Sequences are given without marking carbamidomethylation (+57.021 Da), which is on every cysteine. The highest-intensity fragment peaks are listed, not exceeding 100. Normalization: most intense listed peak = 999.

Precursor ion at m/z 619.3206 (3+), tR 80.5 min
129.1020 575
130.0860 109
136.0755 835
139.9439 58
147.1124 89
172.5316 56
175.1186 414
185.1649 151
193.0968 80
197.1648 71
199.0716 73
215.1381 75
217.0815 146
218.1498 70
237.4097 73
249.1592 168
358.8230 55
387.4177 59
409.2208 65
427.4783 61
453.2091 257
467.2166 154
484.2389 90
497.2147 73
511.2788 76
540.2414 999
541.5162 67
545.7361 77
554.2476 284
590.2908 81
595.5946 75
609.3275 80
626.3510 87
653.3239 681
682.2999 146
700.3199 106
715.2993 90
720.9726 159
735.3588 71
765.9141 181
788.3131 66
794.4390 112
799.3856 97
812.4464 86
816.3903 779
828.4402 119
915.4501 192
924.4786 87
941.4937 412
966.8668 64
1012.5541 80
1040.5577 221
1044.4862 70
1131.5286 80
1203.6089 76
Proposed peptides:
- KLPEGTVSEVYLSYDR, probability 0.99
Error: +2.0 ppm
Bond coverage: 9 of 15
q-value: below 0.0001
Protein's organism: Bacillus atrophaeus
Order not shown by the fragments: K1-T6, Y14-D15
Marked peaks: 175.1186 -> y1, 453.2091 -> y3, 540.2414 -> y4, 653.3239 -> y5, 816.3903 -> y6, 915.4501 -> y7, 1044.4862 -> y8, 1131.5286 -> y9, 626.3510 -> b6, 812.4464 -> b8, 941.4937 -> b9, 1040.5577 -> b10, 1203.6089 -> b11, 609.3275 -> b6-NH3, 794.4390 -> b8-H2O, 924.4786 -> b9-NH3, 199.0716 -> int. SE-H2O, 217.0815 -> int. SE, 484.2389 -> int. PEGTV, 136.0755 -> Imm-Y

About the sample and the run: The biological source of the sample is Bacillus atrophaeus ATCC 9372. Sample details: strain: ATCC 9372; material: spores; extract: SDS-PAGE single band, trypsin digest. Digested with trypsin. The mass spectrometer was Q Exactive HF.